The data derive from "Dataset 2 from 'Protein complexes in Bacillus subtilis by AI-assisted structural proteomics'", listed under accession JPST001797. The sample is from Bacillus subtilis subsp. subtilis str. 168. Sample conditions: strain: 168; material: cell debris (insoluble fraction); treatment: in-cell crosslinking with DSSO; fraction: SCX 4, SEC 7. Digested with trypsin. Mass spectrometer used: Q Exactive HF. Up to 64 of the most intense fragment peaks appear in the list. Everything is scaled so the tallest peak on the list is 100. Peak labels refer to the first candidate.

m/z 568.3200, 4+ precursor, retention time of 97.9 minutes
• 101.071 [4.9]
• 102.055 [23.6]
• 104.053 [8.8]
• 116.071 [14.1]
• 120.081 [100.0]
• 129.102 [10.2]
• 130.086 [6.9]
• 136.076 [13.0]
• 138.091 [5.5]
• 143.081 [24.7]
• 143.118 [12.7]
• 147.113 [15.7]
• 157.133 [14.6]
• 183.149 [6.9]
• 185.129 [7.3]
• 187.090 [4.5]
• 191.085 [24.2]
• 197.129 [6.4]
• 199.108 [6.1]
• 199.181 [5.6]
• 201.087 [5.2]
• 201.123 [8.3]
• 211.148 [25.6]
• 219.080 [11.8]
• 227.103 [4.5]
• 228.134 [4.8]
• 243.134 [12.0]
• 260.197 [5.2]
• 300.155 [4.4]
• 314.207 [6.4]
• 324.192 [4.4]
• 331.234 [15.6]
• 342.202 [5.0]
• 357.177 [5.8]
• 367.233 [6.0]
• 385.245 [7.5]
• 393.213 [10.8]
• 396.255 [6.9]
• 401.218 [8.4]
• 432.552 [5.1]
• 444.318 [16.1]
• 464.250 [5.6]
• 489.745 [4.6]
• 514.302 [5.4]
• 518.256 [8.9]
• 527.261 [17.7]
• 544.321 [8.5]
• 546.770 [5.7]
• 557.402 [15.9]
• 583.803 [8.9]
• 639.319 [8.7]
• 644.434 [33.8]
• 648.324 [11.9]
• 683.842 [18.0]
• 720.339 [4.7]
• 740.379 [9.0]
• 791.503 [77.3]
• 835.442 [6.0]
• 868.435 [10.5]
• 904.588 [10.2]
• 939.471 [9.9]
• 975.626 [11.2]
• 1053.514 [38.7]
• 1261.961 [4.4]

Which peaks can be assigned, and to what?
147.113: y1 +K, 260.197: y2 +I, 331.234: y3 +A, 444.318: y4 +L, 557.402: y5 +I, 644.434: y6 +S, 791.503: y7 +F, 396.255: y7++, 904.588: y8 +I, 975.626: y9 +A, 219.080: b2 +SM, 740.379: b7, 868.435: b9 +GA, 939.471: b10 +A, 1053.514: b12 +GG, 527.261: b12++, 583.803: b13++ +I, 648.324: b14++ +E, 683.842: b15++ +A, 129.102: y1-H2O, 130.086: y1-NH3, 314.207: y3-NH3, 544.321: y10-NH3++, 489.745: b11-H2O++, 518.256: b12-H2O++, 639.319: b14-H2O++, 191.085: a2, 143.081: internal AA, 157.133: internal AI-CO, 185.129: internal AI, 201.087: internal EA, 201.123: internal SI, 228.134: internal GGI, 243.134: internal IE, 300.155: internal GIE, 357.177: internal GGIE, 385.245: internal SILA, 102.055: immonium E, 104.053: immonium M, 120.081: immonium F

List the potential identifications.
SMTGHLLGAAGGIEAIFSILAIK
ID confidence: 0.99
Lower-ranked matches: nothing close

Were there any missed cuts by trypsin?
No site was missed.